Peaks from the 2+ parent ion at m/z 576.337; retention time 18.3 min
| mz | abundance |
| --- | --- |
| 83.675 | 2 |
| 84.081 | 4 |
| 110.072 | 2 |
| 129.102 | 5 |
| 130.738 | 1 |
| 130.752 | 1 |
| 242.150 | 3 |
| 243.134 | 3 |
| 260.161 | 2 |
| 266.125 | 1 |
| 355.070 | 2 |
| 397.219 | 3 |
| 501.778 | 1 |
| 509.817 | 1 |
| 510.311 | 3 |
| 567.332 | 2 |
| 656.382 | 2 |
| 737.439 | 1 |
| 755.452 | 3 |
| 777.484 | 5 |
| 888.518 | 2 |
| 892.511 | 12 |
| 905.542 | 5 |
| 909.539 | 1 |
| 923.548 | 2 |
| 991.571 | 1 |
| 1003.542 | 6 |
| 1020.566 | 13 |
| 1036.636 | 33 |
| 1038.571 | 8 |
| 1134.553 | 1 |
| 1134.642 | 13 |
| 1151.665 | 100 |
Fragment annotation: {"260.161": "y2 +QL", "397.219": "y3 +H", "1036.636": "y8", "656.382": "b5", "755.452": "b6 +V", "892.511": "b7 +H", "1020.566": "b8 +Q", "242.150": "y2-18", "243.134": "y2-17", "510.311": "y8-17^2", "737.439": "b6-18", "1003.542": "b8-17", "501.778": "b8-18^2", "567.332": "parent-18^2", "1151.665": "parent", "84.081": "K-17 immonium", "110.072": "H immonium"}
Peptide call: DQRKKVHQL
Estimated confidence: 0.99
Not ruled out: n/a
Modified residues: none
Elemental formula: C49H86N18O14
Intensity explained: 78%
Bond coverage: 5 of 8
Protein match: Serine/threonine-protein kinase PRP4 homolog (PRP4K, Q13523)
Protein positions: 968-976
Neutral mass: 1150.659 Da
Residues whose order the peaks leave open: Q2-K5

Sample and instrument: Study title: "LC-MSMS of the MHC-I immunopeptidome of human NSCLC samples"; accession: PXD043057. The specimen is from Homo sapiens. Conditions of this sample: material: lung tumor tissue; clinical group: non-small cell lung carcinoma; extract: MHC class I immunoprecipitation (W6/32), eluted peptides. Digestion: none; peptides measured without protease treatment. Acquisition instrument: orbitrap.